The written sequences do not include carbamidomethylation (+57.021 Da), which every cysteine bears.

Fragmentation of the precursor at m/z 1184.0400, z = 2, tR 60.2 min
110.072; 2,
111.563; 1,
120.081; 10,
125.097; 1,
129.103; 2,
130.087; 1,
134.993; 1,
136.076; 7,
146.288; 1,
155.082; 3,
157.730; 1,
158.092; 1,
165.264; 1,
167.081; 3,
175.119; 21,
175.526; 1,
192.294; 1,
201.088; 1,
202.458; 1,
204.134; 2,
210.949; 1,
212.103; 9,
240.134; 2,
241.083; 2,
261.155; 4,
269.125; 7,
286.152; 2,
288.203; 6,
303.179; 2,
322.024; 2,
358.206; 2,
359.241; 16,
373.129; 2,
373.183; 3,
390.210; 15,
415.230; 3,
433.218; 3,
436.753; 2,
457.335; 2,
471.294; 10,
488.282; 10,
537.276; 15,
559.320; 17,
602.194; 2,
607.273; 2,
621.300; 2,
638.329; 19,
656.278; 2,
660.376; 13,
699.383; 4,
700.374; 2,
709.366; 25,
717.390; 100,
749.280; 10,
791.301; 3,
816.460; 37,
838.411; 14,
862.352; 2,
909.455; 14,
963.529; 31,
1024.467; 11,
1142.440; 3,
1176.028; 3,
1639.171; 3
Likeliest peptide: [Carbamyl]-GPNICCAEELGCFVGTAEALR
Estimated confidence: 0.90
Modifications: carbamylation on the N-terminus
Chemical formula: C97H155N29O34S3
Share of listed intensity explained: 56%
Backbone bonds with an ion: 8 of 20
Source protein: Oxytocin-neurophysin 1 (OXT, P01178)
Taxon: Homo sapiens
Stretches of unproven order: G1-C12, G15-T16
Annotation: Imm-F 120.081, y1-NH3 158.092, y1 175.119, internal AE 201.088, internal PN 212.103, y2 288.203, y3 359.241, y4 488.282, y5 559.320, y12-H2O(2+) 638.329, y7-H2O 699.383, y7 717.390, y8 816.460, y9 963.529

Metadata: Organism(s): Homo sapiens. Fragmented by HCD.